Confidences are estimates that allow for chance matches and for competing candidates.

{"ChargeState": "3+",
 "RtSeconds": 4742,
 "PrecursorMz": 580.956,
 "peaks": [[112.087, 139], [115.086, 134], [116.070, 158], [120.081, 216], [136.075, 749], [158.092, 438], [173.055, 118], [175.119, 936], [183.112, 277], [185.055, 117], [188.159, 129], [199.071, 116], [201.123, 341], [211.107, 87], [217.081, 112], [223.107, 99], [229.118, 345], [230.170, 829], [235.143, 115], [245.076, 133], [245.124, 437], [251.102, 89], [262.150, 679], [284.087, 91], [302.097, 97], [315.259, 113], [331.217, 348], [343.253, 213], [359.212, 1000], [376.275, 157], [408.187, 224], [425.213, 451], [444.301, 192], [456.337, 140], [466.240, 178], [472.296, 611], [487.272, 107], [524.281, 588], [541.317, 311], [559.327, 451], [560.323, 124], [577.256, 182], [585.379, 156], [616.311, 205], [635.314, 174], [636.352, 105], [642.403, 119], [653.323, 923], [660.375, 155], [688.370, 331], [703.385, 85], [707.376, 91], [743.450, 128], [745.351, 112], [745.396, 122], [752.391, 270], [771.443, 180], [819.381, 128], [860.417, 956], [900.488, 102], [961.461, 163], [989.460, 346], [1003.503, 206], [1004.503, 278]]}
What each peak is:
immonium R-NH3 112.087
immonium Y 136.075
y1-NH3 158.092
GD internal 173.055
y1 175.119
IS-H2O internal 183.112
SE-H2O internal 199.071
IS internal 201.123
EV-H2O internal 211.107
SE internal 217.081
YS-CO internal 223.107
EV internal 229.118
whole tag 230.170
DE internal 245.076
y2-NH3 245.124
YS internal 251.102
y2 262.150
EGD-H2O internal 284.087
EGD internal 302.097
a1 331.217
b1 359.212
y3-NH3 408.187
y3 425.213
a2 444.301
b2 472.296
y4 524.281
b3-H2O 541.317
b3 559.327
y5-H2O 635.314
y5 653.323
a4 660.375
b4 688.370
b5 745.396
y6 752.391
b6 860.417
a7 961.461
b7 989.460
Peptide: [TMT6plex]-EISEGDEVEVYSR [very strong]
PTMs: a TMT 6/10/11-plex tag on the N-terminus; Chemical formula: C71[13C]4H118N17[15N]O29; Monoisotopic mass: 1739.8417 Da; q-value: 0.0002; From protein: RNA-binding protein FXR1 (FXR1, P51114); Taxon: Homo sapiens; Precursor neutral mass: 1739.846 Da; Order not shown by the fragments: none

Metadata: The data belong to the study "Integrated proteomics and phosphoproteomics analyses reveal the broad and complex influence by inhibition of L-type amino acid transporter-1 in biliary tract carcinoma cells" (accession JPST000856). Sample organism: Homo sapiens. Sample conditions: strain: KKU-213; material: biliary tract cancer cells; extract: whole proteome. enzyme=trypsin. Mass spectrometer used: Q Exactive.